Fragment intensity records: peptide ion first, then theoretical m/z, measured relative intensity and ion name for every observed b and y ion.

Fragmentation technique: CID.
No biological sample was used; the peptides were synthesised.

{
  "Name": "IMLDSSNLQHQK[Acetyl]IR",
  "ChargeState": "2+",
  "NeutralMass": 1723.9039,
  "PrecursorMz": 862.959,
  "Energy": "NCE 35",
  "mz": [288.20, 358.22, 458.31, 473.24, 539.81, 560.27, 570.28, 583.33, 586.37, 626.84, 634.31, 647.31, 684.35, 723.43, 740.90, 761.35, 806.42, 851.48, 874.43, 964.57, 1002.49, 1078.61, 1139.55, 1165.64, 1252.68, 1267.61, 1367.70, 1437.72, 1480.79, 1550.80],
  "relInt": [8, 15, 22, 14, 10, 7, 5, 17, 43, 100, 3, 9, 35, 78, 73, 16, 37, 64, 13, 36, 3, 27, 30, 38, 27, 13, 12, 11, 18, 24],
  "label": ["y2", "b3", "y3", "b4", "y8^2", "b5", "b10^2", "y9^2", "y4", "y10^2", "b11^2", "b6", "y11^2", "y5", "y12^2", "b7", "y13^2", "y6", "b8", "y7", "b9", "y8", "b10", "y9", "y10", "b11", "y11", "b12", "y12", "b13"]
}

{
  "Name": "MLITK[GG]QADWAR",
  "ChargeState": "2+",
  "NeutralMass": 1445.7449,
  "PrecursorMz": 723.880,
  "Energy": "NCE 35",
  "mz": [245.13, 246.16, 358.22, 415.23, 432.24, 459.26, 494.75, 545.28, 547.26, 601.31, 601.82, 618.30, 636.82, 658.36, 701.40, 746.36, 829.46, 900.50, 988.50, 1015.52, 1089.54, 1201.60, 1202.63, 1272.64],
  "relInt": [12, 10, 9, 1, 47, 7, 12, 45, 37, 2, 100, 36, 1, 14, 31, 58, 13, 17, 30, 27, 55, 12, 19, 12],
  "label": ["b2", "y2", "b3", "b6^2", "y3", "b4", "y7^2", "y8^2", "y4", "b9^2", "y9^2", "y5", "b10^2", "y10^2", "b5", "y6", "b6", "b7", "y7", "b8", "y8", "b9", "y9", "b10"]
}

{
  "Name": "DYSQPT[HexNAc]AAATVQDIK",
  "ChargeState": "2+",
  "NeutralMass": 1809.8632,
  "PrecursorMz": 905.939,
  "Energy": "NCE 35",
  "mz": [260.20, 279.10, 366.13, 375.22, 387.72, 458.76, 494.19, 503.28, 591.24, 602.35, 659.35, 703.40, 723.38, 766.89, 774.44, 845.47, 848.43, 916.51, 1220.64, 1308.60, 1317.69, 1436.65, 1445.75, 1551.68],
  "relInt": [3, 8, 11, 9, 3, 8, 55, 21, 4, 16, 10, 71, 9, 4, 31, 32, 2, 7, 2, 2, 100, 1, 1, 6],
  "label": ["y2", "b2", "b3", "y3", "y7^2", "y9^2", "b4", "y4", "b5", "y5", "y11^2", "y6", "y12^2", "y13^2", "y7", "y8", "y14^2", "y9", "y10", "b11", "y11", "b12", "y12", "b13"]
}